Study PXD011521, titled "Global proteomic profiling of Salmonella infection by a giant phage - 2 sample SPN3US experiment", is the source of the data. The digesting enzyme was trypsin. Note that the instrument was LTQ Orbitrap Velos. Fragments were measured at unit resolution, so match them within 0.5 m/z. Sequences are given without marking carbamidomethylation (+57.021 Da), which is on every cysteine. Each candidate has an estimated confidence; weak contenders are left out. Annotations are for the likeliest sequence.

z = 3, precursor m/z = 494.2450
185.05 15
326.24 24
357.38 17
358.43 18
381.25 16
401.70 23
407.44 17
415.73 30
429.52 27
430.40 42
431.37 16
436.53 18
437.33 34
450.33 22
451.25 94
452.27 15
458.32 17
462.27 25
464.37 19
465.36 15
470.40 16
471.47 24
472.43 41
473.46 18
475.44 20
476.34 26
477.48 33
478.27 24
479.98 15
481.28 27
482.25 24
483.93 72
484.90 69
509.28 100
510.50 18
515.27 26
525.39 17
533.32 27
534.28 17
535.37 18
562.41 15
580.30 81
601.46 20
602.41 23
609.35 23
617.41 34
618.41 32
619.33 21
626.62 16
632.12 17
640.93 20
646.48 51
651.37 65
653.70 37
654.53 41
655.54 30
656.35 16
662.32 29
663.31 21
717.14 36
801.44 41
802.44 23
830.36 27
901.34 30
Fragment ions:
452.27	y(4)
509.28	y(5) +G
580.30	y(6) +A
651.37	y(7) +A
326.24	y(7)++
483.93	y(10)++ +SDI
640.93	y(13)++ +DQA
515.27	b(5)
717.14	b(7) +SD
830.36	b(8) +I
415.73	b(8)++
901.34	b(9) +A
451.25	b(9)++
Potential peptides:
#1 SLDQASDIAAGFSAK [very high]
Modified residues: none
Formula: C63H101N17O24
Calculated monoisotopic mass: 1479.7205 Da
Matched intensity: 33%
Bonds covered: 7 of 14
Order not shown by the fragments: S1-L2, D3-A5, S6-D7, F12-K15